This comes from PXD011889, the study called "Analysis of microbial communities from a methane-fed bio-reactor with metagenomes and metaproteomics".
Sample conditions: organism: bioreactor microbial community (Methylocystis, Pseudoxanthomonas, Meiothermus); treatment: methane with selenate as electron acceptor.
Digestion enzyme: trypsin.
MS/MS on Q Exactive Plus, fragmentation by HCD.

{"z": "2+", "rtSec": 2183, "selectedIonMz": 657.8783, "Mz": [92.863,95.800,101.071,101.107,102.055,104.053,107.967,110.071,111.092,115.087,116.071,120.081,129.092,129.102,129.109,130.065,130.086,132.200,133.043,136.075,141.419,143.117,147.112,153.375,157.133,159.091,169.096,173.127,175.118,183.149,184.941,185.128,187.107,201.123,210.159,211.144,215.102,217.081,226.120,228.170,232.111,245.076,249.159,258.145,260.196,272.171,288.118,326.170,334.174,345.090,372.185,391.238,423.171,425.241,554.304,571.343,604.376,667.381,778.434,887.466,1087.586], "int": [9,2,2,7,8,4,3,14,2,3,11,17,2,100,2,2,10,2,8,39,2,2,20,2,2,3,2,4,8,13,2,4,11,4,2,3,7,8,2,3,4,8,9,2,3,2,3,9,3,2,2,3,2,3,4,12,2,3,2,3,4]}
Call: KVTVGYIYMLK
P(correct): 0.99
Theoretical neutral mass: 1313.7417 Da; Share of listed intensity explained: 48%; Stretches of unproven order: K1-V2, T3-V4, G5-Y6
What each peak is: 101.107: a1, 104.053: imm. M, 129.102: y1-H2O, 130.086: y1-NH3, 136.075: imm. Y, 147.112: y1, 210.159: b2-H2O, 211.144: b2-NH3, 228.170: b2, 258.145: int(TVG), 260.196: y2, 334.174: int(GYI), 391.238: y3, 554.304: y4, 667.381: y5, 887.466: y7, 1087.586: y9